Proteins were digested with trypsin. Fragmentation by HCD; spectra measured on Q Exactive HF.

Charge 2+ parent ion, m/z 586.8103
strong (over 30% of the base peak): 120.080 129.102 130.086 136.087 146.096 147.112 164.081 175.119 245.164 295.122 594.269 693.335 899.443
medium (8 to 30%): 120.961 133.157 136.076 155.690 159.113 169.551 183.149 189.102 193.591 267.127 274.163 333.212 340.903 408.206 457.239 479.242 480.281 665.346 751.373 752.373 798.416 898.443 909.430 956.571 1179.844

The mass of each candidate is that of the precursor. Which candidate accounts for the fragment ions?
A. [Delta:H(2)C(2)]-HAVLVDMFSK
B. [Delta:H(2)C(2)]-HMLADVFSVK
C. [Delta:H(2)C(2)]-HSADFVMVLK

Choose B, [Delta:H(2)C(2)]-HMLADVFSVK.

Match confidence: strong
Annotation: 147.112 [y1] | 333.212 [y3] | 480.281 [y4] | 164.081 [b1] | 295.122 [b2] | 408.206 [b3] | 479.242 [b4] | 594.269 [b5] | 693.335 [b6] | 129.102 [y1-H2O] | 130.086 [y1-NH3] | 909.430 [b8-H2O] | 136.087 [a1] | 267.127 [a2] | 665.346 [a6] | 120.080 [imm F]